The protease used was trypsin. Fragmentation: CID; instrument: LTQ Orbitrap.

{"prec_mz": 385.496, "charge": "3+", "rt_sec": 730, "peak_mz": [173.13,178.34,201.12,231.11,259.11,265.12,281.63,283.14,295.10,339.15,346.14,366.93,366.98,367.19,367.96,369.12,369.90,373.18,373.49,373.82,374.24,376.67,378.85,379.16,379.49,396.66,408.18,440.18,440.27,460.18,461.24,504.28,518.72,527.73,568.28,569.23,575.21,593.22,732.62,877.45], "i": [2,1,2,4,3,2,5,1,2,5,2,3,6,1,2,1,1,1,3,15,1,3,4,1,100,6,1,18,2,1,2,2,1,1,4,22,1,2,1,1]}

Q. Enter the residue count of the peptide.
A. Residues: 9.

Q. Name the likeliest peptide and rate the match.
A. {"QFSDDDHYK": 0.99}

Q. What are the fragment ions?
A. 259.11 b2-NH3, 281.63 y4^2+, 339.15 y5^2+, 346.14 b3-NH3, 379.49 p-H2O^3+, 396.66 y6^2+, 440.18 y7^2+, 460.18 b4-H2O, 575.21 b5-H2O, 593.22 b5